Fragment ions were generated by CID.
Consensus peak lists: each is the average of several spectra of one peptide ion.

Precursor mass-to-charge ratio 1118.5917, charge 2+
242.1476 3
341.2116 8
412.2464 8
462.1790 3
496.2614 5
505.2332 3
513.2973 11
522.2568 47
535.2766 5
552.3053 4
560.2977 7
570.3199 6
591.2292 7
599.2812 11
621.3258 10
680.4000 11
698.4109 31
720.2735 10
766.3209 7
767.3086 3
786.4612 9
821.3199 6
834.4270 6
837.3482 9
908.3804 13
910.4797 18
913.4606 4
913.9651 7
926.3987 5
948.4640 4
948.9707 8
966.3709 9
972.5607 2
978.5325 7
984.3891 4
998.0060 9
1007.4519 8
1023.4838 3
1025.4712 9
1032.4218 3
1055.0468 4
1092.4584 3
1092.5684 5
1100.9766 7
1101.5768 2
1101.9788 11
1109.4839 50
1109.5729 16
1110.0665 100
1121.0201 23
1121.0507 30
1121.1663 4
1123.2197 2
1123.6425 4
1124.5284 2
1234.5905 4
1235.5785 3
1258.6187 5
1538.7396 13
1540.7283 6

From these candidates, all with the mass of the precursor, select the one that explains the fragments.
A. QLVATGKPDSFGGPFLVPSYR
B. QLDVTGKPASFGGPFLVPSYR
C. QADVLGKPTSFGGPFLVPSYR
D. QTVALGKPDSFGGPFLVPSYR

It is A, QLVATGKPDSFGGPFLVPSYR.

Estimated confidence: 99%
Fragment matches: 242.1476 b2; 341.2116 b3; 412.2464 b4; 496.2614 b5-NH3; 505.2332 y4-NH3; 513.2973 b5; 522.2568 y4; 552.3053 b6-H2O; 570.3199 b6; 621.3258 y5; 680.4000 b7-H2O; 698.4109 b7; 910.4797 b9; 948.4640 y18++; 948.9707 y18++ 13C; 978.5325 y8; 998.0060 y19++; 1092.5684 y10; 1109.5729 precursor-H2O++; 1110.0665 precursor-NH3++; 1258.6187 b13; 1538.7396 y14